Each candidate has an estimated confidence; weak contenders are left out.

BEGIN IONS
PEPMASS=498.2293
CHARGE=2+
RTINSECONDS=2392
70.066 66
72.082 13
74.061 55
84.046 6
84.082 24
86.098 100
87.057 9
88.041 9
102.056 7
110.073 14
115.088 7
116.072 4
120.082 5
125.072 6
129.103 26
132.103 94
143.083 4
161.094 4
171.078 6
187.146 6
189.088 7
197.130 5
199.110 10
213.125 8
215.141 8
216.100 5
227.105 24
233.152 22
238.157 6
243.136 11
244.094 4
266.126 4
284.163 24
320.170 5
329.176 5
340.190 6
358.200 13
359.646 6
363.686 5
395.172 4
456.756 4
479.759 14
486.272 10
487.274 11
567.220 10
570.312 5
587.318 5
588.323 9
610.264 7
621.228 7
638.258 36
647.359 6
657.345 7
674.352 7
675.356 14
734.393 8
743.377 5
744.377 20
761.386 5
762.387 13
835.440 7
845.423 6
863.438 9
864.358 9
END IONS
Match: NEEHGAPEL
ID confidence: confident
PTMs: none
Chemical formula: C41H62N12O17
Precursor mass error: +8.5 ppm
Matched intensity: 51%
From protein: F-box only protein 42 (FBXO42, Q6P3S6)
Protein positions: 331-339
Taxon: Homo sapiens
Measured neutral mass: 994.444 Da
Residues the ladder does not order: N1-E2, E3-G5, P7-E8
Labelled peaks: Imm-P at 70.066, Imm-E-H2O at 84.046, Imm-L/I at 86.098, a1 at 87.057, Imm-E at 102.056, Imm-H at 110.073, y1 at 132.103, internal PE-CO at 199.110, a2 at 216.100, internal PE at 227.105, y2-H2O at 243.136, b2 at 244.094, internal HGA at 266.126, y3-H2O at 340.190, y3 at 358.200, b7-NH3++ at 359.646, internal EHGA at 395.172, b5 at 567.220, a6 at 610.264, b6-NH3 at 621.228, b6 at 638.258, b8 at 864.358

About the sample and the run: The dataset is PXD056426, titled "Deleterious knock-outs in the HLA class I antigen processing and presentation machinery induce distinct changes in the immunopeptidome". Sampled organism(s): Homo sapiens. Sample details: strain: HAP1; material: cultured cells; extract: HLA class I immunopeptides (W6/32 immunoprecipitation). The experiment did not involve protease digestion of the sample. Tandem mass spectra were obtained on Q Exactive HF by means of HCD fragmentation.